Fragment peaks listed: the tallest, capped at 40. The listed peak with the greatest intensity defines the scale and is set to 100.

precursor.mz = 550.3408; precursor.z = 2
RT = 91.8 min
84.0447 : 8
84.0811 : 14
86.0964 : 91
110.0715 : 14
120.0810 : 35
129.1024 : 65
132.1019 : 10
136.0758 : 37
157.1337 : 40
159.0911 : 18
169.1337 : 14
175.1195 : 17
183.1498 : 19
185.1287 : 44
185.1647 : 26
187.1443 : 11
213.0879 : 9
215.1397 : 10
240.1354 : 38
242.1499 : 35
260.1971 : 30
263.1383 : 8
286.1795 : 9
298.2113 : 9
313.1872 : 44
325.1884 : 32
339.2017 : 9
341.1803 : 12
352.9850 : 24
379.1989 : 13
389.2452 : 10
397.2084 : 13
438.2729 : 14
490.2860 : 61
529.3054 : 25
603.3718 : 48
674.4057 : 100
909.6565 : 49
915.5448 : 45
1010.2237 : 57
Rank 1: LALQALTEKL
Match confidence: 99%
Next best: none found
Modifications: none | Elemental formula: C50H90N12O15 | Theoretical neutral mass: 1098.6649 Da | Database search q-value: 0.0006 | From protein: Cytoskeleton-associated protein 4 (Ckap4, Q8BMK4) | Location: 327-336 | Species: Mus musculus | Precursor neutral mass: 1098.667 Da
Fragment annotation:
y6+ 674.4057
imm L/I 86.0964
y4+ 490.2860
y5+ 603.3718
y8+ 915.5448
b2+ 185.1287
internal ALQ 313.1872
a2+ 157.1337
internal LQ 242.1499
y2+ 260.1971
imm K-NH3 84.0811
internal LT-CO 187.1443
y3+ 389.2452
y1+ 132.1019
internal LT 215.1397
b3+ 298.2113
imm E-H2O 84.0447

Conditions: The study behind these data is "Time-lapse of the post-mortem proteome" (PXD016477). Material from Mus musculus was analysed. Dentaries cleaned, crushed, HCl-demineralised; pellet resuspended in ammonium bicarbonate/DTT/urea, trypsin digested; nano-LC C18 120 min gradient on Q Exactive, DDA top-10, label-free spectral counting. Conditions of this sample: strain: CBB6F1; material: mandible (dentary); genotype: wild type; treatment: post-mortem at 21 °C; time: 24 h post-mortem. Digestion enzyme: trypsin. Spectra from Q Exactive.